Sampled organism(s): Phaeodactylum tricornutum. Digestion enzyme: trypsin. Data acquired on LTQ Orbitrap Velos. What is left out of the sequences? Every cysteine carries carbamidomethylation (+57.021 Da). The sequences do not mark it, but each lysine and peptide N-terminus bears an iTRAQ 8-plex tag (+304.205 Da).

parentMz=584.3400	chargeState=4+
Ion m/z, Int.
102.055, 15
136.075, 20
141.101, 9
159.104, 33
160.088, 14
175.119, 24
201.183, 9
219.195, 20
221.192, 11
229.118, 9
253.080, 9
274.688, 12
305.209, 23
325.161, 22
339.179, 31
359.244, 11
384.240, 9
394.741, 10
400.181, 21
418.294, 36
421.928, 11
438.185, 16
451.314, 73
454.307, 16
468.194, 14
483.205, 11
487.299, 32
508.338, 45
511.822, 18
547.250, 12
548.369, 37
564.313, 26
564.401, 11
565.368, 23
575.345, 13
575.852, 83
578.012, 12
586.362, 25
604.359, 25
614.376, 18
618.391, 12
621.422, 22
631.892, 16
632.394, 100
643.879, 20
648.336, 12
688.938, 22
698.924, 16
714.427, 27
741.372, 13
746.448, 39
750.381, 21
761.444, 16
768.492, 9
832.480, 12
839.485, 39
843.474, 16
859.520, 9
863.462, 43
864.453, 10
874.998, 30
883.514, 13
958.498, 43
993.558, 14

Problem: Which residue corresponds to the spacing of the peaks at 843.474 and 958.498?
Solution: That is a gap of 115.024, so it matches aspartate (D) (residue mass 115.027).

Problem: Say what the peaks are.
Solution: 632.394 b6^2+; 575.852 b5^2+; 958.498 y9; 746.448 b8^2+; 839.485 b10^2+; 487.299 y4; 874.998 b11^2+; 714.427 y7; 586.362 y5; 175.119 y1; 688.938 b7^2+; 511.822 b4^2+; 454.307 b3^2+; 843.474 y8; 102.055 E immonium; 359.244 y3

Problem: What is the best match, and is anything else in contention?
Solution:
* KGIDQLLDEGAVQALR (high)

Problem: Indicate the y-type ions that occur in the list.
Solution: y1, y3, y4, y5, y7, y8 and y9.

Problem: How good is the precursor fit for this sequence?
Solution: m/z (calc) = 584.3455; error = -9.4 ppm.

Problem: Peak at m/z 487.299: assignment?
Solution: m/z 487.299, ion y4, the last 4 residues (QALR), charge 1+.

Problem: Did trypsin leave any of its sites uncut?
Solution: Yes, 1: after K1.